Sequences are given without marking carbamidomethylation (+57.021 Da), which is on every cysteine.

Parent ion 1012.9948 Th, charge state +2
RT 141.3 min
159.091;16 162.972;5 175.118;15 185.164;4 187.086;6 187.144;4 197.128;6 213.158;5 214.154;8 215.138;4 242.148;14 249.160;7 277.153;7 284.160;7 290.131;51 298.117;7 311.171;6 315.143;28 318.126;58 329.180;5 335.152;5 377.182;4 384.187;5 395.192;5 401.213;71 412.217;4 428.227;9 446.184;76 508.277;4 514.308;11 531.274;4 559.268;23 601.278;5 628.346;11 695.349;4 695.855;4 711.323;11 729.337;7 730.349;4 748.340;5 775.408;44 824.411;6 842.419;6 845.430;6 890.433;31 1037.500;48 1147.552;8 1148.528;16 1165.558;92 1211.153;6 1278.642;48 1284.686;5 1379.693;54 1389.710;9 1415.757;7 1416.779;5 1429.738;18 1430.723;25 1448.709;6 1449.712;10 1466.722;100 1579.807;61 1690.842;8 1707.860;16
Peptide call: MWQLSTIQFDFNLPER - 99%
PTMs: none; Elemental formula: C93H137N23O26S; Monoisotopic mass: 2023.9826 Da; Error: -3.7 ppm; Matched intensity: 82%; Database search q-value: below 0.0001; Protein match: Threonine--tRNA ligase (thrS, O67583); Precursor neutral mass: 2023.975 Da; Residues the ladder does not order: M1-W2, F11-L13, P14-E15
Labelled peaks: 175.12 y1, 401.21 y3, 775.41 y6, 890.43 y7, 1037.50 y8, 1165.56 y9, 1278.64 y10, 1379.69 y11, 1466.72 y12, 1579.81 y13, 1707.86 y14, 318.13 b2, 446.18 b3, 559.27 b4, 384.19 y3-NH3, 1147.55 y9-H2O, 1148.53 y9-NH3, 1448.71 y12-H2O, 1690.84 y14-NH3, 845.43 y14-H2O++, 729.34 b6-H2O, 842.42 b7-H2O, 290.13 a2, 531.27 a4, 187.14 int TI-CO, 197.13 int TI-H2O, 214.15 int QL-CO, 215.14 int TI, 242.15 int QL, 311.17 int QLS-H2O, 315.14 int WQ, 329.18 int QLS, 428.23 int WQL, 159.09 immonium W, 1449.71 y12-H2O isotope

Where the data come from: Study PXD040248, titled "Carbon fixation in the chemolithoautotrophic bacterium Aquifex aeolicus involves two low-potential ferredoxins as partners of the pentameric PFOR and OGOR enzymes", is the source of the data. The origin of the sample is Aquifex aeolicus. Recorded for this sample: strain: VF5; material: cells; medium: SME mineral medium with H2/CO2 and thiosulfate; time: late exponential phase; extract: soluble fraction. enzyme=trypsin. How were the spectra acquired? On Q Exactive, using HCD.